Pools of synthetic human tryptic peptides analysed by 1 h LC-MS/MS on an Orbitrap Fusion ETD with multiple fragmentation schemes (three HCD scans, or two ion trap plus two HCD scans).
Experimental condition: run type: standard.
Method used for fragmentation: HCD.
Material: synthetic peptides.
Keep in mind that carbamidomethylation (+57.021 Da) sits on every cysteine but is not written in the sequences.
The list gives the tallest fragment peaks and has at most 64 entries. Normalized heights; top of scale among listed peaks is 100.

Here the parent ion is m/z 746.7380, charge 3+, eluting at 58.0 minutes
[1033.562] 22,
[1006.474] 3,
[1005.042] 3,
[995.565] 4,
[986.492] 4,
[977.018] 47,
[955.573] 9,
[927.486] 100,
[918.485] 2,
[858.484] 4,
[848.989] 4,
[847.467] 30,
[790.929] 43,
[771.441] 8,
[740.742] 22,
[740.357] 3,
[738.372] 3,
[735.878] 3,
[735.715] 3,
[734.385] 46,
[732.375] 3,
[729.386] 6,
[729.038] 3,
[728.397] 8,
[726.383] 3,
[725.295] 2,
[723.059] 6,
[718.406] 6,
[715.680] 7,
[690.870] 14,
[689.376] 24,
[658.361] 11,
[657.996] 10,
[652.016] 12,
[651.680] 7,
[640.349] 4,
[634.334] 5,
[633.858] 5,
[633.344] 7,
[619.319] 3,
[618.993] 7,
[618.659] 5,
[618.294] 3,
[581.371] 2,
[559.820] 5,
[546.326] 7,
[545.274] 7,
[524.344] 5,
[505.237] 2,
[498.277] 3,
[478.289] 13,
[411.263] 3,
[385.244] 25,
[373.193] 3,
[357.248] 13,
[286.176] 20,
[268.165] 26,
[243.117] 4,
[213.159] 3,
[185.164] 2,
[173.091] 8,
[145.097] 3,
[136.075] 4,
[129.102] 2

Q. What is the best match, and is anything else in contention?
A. ATLVCLISDFYPGAVKVAWK - 99%

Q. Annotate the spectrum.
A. y9 (955.573), y9^2 (478.289), y10^2 (559.820), y12^2 (690.870), y13^2 (734.385), y14^2 (790.929), y15^2 (847.467), y16^2 (927.486), y17^2 (977.018), y17^3 (651.680), y18^2 (1033.562), y18^3 (689.376), y19^3 (723.059), b2 (173.091), b3 (286.176), b4 (385.244), b5 (545.274), b6 (658.361), b7 (771.441), b8 (858.484), y1-H2O (129.102), y16-H2O^2 (918.485), b3-H2O (268.165), b6-H2O (640.349), a2 (145.097), a4 (357.248), precursor-H2O^3 (740.742), internal LV-CO (185.164), internal LV (213.159), internal LVC (373.193), immonium Y (136.075), y17^3 13C (652.016)